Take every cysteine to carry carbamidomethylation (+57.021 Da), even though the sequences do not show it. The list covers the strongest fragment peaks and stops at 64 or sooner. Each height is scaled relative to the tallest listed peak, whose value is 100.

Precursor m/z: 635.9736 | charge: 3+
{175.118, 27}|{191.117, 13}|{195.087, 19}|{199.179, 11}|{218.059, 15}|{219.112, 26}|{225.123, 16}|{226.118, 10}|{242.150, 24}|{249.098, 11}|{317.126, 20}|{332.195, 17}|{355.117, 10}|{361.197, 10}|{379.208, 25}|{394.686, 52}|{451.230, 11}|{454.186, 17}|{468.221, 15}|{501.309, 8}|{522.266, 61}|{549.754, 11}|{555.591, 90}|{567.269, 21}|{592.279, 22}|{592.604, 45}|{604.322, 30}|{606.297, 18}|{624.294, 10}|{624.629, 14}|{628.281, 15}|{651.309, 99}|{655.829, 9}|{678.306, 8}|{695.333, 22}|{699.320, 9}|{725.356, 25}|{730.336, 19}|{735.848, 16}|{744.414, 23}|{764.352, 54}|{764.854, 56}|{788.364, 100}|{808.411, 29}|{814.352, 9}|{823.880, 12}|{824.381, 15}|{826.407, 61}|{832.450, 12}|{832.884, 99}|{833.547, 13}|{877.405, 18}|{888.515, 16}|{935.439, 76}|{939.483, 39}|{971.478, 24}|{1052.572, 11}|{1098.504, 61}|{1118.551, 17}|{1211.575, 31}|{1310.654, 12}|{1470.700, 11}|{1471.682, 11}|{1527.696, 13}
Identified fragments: y1+ 175.12; y3+ 451.23; y3++ 226.12; y4+ 522.27; y5+ 651.31; y6+ 788.36; y6++ 394.69; y7+ 935.44; y7++ 468.22; y8+ 1098.50; y8++ 549.75; y9+ 1211.58; y9++ 606.30; y10+ 1310.65; y10++ 655.83; y11+ 1470.70; y11++ 735.85; y12+ 1527.70; y12++ 764.35; y13++ 832.88; y13+++ 555.59; b2+ 242.15; b3+ 379.21; b6+ 695.33; b7+ 808.41; b8+ 971.48; b9+ 1118.55; y13-H2O++ 823.88; y13-NH3++ 824.38; b2-NH3+ 225.12; b3-H2O+ 361.20; b6-NH3+ 678.31; int HG 195.09; int GC 218.06; int GCV 317.13; int HGC 355.12; int HGCV 454.19; y12++ 13C 764.85
Plausible peptides:
1. LQHGCVLYFHEAFER, probability 99%
Modifications: only the fixed ones
Calculated monoisotopic mass: 1904.8992 Da
Bond coverage: 12 of 14
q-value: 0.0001
Protein: Striated muscle-specific serine/threonine-protein kinase (Speg, Q62407)
Residues: 1657-1671
Residues the ladder does not order: L1-Q2, F13-E14
Probably co-isolated: AFIITGQTYTR (2+, m/z 635.84): b2+ 219.11; b3+ 332.20; y6+ 725.36; y7+ 826.41; b8+ 832.45; y8+ 939.48; y9+ 1052.57

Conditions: Sample source (organism): Mus musculus. Tibialis anterior muscles pooled per group (3-6 mice), proteins extracted and trypsin digested, diGly (K-ε-GG) peptides enriched with the PTMScan Ubiquitin Remnant Motif kit, LC-MS/MS on Orbitrap Fusion Lumos. Sample details: material: tibialis anterior muscle (pooled); extract: diGly (K-ε-GG) ubiquitin remnant peptide enrichment. Protease: trypsin. Fragmentation was carried out by HCD, with Orbitrap Fusion Lumos as the instrument.